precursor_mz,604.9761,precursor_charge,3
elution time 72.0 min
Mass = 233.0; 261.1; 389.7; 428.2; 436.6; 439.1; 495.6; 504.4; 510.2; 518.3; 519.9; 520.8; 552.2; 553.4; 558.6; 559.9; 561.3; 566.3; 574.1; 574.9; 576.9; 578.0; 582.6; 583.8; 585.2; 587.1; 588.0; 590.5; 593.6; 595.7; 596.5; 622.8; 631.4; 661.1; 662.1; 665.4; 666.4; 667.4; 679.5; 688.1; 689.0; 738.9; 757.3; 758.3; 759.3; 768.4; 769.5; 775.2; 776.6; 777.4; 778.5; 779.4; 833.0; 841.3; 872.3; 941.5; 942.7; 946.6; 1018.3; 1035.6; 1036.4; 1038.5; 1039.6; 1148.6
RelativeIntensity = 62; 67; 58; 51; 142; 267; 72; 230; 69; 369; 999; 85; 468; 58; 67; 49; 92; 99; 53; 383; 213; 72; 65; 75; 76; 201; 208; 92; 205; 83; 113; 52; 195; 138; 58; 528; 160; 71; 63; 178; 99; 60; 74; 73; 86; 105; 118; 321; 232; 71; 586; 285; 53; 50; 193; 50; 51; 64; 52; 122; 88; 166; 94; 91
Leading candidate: M(+15.99)EAALENPYILIYEK, probability 0.99
Intensity explained: 63%
Cleavages seen: 7 of 14
Protein match: Chaperonin GroEL (groEL, A0A7W8E5M3)
Position in protein: 220-234
Measured neutral mass: 1811.906 Da
Order taken from the database: M1-E6, Y13-K15
Fragment annotation: {"y3": 439.1, "y4": 552.2, "y5": 665.4, "y6": 778.5, "y6++": 389.7, "y7": 941.5, "y8": 1038.5, "y8++": 519.9, "y9++": 576.9, "b6": 661.1, "b7": 775.2, "b8": 872.3, "b8++": 436.6, "b9++": 518.3, "b10": 1148.6, "b10++": 574.9, "b11++": 631.4, "b12++": 688.1, "b7-H2O": 757.3, "b9-NH3": 1018.3, "y4 isotope": 553.4, "b6 isotope": 662.1, "y5 isotope": 666.4, "y6 isotope": 779.4, "y8 isotope": 1039.6}

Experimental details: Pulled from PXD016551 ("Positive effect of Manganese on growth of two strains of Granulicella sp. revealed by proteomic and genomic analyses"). Organism(s): Granulicella sp. Sample conditions: strain: WH15; genome: CP042596; material: cells (cytosolic protein extract); time: day 4 of growth; medium: PSYL5 medium. Proteins were digested with trypsin. The peptide ions were fragmented by CID; the mass spectrometer was LTQ Orbitrap Velos. The fragment scans are low resolution (about ±0.5 m/z).